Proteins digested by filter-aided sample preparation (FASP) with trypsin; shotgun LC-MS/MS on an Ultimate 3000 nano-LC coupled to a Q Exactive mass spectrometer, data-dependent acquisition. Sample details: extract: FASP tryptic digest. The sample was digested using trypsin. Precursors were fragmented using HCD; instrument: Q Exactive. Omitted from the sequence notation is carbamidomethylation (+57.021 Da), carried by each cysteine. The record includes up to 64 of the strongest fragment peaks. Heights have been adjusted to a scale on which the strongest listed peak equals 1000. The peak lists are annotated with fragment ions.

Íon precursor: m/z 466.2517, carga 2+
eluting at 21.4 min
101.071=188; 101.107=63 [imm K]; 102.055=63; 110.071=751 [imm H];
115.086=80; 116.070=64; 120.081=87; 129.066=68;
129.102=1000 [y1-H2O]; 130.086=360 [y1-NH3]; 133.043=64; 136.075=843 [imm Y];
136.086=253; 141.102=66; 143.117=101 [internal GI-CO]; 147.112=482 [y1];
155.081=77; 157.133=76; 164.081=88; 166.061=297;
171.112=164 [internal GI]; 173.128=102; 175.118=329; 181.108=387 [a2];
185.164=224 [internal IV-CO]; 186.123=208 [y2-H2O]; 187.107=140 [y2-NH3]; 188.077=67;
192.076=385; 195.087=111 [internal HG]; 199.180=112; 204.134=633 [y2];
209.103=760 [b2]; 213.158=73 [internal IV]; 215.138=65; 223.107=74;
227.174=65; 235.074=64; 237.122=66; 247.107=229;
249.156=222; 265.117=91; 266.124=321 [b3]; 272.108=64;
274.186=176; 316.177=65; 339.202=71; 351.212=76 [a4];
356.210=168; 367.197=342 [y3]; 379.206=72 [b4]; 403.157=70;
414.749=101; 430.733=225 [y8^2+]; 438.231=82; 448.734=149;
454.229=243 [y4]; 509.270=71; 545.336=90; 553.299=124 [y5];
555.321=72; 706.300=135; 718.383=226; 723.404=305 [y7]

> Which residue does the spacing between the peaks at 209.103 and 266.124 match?
The gap comes to 57.021. The residue that fits is glycine (G), residue mass 57.021.

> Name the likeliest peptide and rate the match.
AHGIVSYGK
Estimated confidence: 0.99

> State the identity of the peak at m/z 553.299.
The peak at m/z 553.299 belongs to y5, i.e. the last 5 residues (VSYGK), charge 1+.

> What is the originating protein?
Cathepsin G (CTSG, P08311, Homo sapiens), residues 211 to 219.

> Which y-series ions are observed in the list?
y1, y2, y3, y4, y5, y7 and y8.

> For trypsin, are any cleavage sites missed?
No, none.